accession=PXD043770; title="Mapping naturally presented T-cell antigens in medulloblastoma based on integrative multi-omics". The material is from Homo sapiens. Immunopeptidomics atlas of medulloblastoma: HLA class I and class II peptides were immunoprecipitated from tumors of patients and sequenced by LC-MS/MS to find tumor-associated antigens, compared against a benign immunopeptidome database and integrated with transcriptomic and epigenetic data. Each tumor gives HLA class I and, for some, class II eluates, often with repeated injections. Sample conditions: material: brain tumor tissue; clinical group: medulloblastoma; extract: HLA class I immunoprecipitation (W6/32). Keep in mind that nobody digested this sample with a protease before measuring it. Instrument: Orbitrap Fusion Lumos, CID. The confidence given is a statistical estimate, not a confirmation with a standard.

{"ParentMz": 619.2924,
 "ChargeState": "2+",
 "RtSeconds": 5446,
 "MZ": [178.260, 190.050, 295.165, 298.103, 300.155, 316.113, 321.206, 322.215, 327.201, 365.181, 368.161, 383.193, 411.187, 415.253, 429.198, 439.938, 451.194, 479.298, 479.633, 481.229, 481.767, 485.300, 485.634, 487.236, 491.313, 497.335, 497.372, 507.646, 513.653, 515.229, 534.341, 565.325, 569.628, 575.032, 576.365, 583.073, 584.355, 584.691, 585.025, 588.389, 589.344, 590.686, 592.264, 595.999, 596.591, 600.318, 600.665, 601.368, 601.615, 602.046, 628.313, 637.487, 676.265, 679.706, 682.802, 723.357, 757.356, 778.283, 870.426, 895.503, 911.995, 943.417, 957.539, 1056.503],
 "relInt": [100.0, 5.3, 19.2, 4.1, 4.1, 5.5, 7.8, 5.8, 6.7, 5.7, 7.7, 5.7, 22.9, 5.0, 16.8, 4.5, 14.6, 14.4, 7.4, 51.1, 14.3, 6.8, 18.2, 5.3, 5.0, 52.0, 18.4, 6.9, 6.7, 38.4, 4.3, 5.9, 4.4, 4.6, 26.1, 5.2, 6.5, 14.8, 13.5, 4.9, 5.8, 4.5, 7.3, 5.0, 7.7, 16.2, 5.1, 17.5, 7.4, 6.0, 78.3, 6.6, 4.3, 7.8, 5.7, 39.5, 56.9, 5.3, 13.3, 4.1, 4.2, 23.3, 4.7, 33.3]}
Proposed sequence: GYFFIEGELY
Assignment confidence: 0.99
Lower-ranked matches: nothing close
Modified residues: none
Formula: C62H80N10O17
Monoisotopic mass: 1236.5703 Da
Precursor mass error: -0.0 ppm
Protein match: PDZ and LIM domain protein 3 (PDLIM3, Q53GG5)
Position in protein: 331-340
Protein's organism: Homo sapiens
Residues whose order the peaks leave open: G1-F3, G7-E8
Fragment matches: 295.17: y2+ | 298.10: int EGE-H2O | 300.16: int IEG | 316.11: int EGE | 368.16: b3+ | 429.20: int IEGE | 481.23: y4+ | 487.24: a4+ | 515.23: b4+ | 592.26: y5-H2O+ | 600.32: a5+ | 628.31: b5+ | 723.36: y6+ | 757.36: b6+ | 870.43: y7+ | 943.42: b8+ | 1056.50: b9+